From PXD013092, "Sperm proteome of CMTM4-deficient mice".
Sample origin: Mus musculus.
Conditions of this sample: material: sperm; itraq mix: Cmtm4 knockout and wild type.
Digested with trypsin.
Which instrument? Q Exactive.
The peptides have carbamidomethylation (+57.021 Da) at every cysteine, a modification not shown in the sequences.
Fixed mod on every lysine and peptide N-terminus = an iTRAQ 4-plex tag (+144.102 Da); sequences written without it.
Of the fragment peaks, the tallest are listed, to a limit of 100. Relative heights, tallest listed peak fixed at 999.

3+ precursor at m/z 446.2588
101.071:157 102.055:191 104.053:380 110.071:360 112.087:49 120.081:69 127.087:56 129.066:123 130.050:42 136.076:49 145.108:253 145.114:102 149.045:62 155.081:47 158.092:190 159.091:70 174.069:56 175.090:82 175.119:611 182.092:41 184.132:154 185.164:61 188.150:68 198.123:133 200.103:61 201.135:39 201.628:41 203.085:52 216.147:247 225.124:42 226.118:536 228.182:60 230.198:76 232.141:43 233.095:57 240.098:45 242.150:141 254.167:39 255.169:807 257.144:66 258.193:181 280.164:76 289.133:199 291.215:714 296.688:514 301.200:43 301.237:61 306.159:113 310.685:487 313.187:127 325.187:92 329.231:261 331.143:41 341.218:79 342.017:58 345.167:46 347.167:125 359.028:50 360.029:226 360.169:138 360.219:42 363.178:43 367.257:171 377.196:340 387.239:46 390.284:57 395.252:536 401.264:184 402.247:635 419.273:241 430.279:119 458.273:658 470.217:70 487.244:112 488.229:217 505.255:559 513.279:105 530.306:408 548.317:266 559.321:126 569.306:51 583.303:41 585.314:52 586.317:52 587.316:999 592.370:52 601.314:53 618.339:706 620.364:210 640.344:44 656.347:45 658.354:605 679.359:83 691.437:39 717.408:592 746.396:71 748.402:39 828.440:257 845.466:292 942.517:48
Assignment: LHPQVLQAMR, confident
Modified residues: only the fixed ones | Chemical formula: C56[13C]3H101N18[15N]O14S | Precursor mass error: -1.6 ppm | Taxon: Mus musculus | Measured neutral mass: 1335.755 Da
Peak identities: y1 = 175.119, y2 = 306.159, y3 = 377.196, y4 = 505.255, y5 = 618.339, y6 = 717.408, y7 = 845.466, y8 = 942.517, b1 = 258.193, b2 = 395.252, b4 = 620.364, b4^2+ = 310.685, b5^2+ = 360.219, y1-17 = 158.092, y2-17 = 289.133, y3-17 = 360.169, y4-18 = 487.244, y4-17 = 488.229, y5-17 = 601.314, y7-17 = 828.440, a1 = 230.198, a2 = 367.257, a4 = 592.370, internal-LQA = 313.187, internal-PQV = 325.187, internal-QAM = 331.143, internal-QVL = 341.218, internal-HPQ = 363.178, immonium Q = 101.071, immonium M = 104.053, immonium H = 110.071, immonium R-17 = 112.087, tag ion = 145.108